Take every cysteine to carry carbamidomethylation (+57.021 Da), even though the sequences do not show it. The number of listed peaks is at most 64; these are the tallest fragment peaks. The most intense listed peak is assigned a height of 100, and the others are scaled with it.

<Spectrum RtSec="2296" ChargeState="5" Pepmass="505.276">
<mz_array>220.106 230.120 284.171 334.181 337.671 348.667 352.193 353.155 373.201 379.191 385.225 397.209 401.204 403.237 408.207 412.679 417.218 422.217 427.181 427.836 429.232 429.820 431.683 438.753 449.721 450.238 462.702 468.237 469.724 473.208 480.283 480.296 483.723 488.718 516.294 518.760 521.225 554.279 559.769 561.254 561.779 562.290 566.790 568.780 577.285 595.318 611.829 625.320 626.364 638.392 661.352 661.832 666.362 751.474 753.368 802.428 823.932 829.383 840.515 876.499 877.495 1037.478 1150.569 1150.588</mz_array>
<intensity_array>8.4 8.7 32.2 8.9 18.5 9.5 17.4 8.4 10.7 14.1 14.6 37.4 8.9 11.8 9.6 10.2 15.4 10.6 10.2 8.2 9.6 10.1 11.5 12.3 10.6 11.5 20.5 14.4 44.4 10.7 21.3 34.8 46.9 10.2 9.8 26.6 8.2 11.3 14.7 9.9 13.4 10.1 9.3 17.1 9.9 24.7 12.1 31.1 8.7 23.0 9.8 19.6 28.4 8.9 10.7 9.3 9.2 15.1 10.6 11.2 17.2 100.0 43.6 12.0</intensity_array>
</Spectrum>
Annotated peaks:
284.171 → y2+ +HK
480.296 → y4+ +PV
595.318 → y5+ +D
666.362 → y6+ +A
876.499 → y8+ +PL
438.753 → y8++
829.383 → b8+
483.723 → b9++ +H
1037.478 → b10+ +A
1150.569 → b11+ +I
625.320 → b12++ +V
417.218 → b12+++
823.932 → b16++
566.790 → b11-H2O++
397.209 → int PLAD
Interpretation: LTAYHEGGHAIVALNVPLADPVHK [90%]
Elemental formula: C115H180N32O32
Monoisotopic mass: 2521.3441 Da
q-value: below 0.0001
Neutral mass: 2521.344 Da
Residues whose order the peaks leave open: L1-G8, A13-V16, P17-L18, P21-V22, H23-K24

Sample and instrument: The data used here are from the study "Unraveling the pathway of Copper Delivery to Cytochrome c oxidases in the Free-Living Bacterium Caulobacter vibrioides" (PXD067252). Derived from Caulobacter vibrioides NA1000. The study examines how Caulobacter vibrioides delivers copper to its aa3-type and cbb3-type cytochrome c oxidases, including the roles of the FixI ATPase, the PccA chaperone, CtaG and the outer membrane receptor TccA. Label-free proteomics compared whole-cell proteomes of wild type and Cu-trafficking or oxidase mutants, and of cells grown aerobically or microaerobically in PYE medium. Sample conditions: strain: NA1000; material: whole cells. Digestion protease: trypsin. The instrument was timsTOF Pro.